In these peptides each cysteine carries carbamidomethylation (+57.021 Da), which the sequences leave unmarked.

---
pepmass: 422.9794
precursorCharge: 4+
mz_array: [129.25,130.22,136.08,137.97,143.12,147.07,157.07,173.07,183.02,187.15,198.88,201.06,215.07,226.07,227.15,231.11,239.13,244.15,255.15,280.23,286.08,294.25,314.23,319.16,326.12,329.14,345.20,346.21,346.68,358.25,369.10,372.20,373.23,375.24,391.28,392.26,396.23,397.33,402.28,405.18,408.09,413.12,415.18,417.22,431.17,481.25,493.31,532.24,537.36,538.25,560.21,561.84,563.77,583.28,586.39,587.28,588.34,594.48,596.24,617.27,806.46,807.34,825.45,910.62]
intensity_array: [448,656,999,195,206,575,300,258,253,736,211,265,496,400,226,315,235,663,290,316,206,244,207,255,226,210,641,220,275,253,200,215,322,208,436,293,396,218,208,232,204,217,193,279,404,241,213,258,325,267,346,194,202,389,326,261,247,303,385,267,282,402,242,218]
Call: IATEVITHIDNHPTK
Posterior probability: 98%
Runners-up: none found
Modifications: none
Mass error: -0.5 ppm
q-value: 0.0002
Fragment annotation: 147.07 y1 | 157.07 a2 | 173.07 y3²⁺ | 286.08 b3 | 345.20 y3 | 413.12 y7²⁺ | 415.18 b4 | 532.24 y9²⁺ | 596.24 y5

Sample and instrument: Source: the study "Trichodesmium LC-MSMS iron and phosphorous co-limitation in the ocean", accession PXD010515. The specimen is from Trichodesmium erythraeum IMS101. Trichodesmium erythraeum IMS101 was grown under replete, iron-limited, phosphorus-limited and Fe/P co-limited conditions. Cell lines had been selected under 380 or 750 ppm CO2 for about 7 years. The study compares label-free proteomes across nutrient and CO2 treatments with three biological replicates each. The sample: strain: IMS101. Protease used: trypsin. Spectrometer: Orbitrap Fusion. The fragment scans are low resolution (about ±0.5 m/z).